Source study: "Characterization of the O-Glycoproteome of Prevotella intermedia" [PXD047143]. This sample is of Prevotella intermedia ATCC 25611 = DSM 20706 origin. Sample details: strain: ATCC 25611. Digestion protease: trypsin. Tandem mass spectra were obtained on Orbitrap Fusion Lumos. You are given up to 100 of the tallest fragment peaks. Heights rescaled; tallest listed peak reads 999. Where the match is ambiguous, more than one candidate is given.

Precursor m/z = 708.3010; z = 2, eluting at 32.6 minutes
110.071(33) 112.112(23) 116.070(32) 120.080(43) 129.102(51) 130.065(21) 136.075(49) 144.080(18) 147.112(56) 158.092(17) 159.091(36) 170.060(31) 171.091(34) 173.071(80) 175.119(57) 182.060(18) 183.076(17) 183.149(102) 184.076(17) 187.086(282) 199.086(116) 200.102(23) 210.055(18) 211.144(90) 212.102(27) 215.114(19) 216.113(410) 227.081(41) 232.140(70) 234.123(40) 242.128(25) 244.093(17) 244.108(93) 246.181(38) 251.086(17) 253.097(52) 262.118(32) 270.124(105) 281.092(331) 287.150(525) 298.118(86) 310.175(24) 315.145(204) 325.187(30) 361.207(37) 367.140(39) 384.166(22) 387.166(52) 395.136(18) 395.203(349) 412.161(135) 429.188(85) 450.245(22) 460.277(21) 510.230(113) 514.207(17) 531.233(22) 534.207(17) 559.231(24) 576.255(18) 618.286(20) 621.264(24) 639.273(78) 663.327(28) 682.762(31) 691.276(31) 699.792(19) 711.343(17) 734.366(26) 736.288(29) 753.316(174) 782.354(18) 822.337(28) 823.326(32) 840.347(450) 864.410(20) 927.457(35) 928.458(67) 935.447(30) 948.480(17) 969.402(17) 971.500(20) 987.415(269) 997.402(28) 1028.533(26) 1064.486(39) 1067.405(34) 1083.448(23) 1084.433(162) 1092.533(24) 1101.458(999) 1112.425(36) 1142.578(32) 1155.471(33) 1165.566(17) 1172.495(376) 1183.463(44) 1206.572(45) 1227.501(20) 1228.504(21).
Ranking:
1) [Carbamidomethyl]-WANFSNEDYGR - less likely, 30%
Fragment ions:
120.080: Imm-F
136.075: Imm-Y
158.092: y1-NH3
159.091: Imm-W
175.119: y1
215.114: y2-NH3
216.113: a1
232.140: y2
234.123: int NF-CO
244.093: int NE
244.108: b1
262.118: int NF
287.150: a2
315.145: b2
395.203: y3
412.161: b3-NH3
429.188: b3
510.230: y4
559.231: b4-NH3
576.255: b4
621.264: y5-H2O
639.273: y5
699.792: precursor-NH3²⁺
736.288: y6-NH3
753.316: y6
822.337: y7-H2O
823.326: y7-NH3
840.347: y7
969.402: y8-H2O
987.415: y8
1083.448: y9-H2O
1084.433: y9-NH3
1101.458: y9
1155.471: y10-NH3
1172.495: y10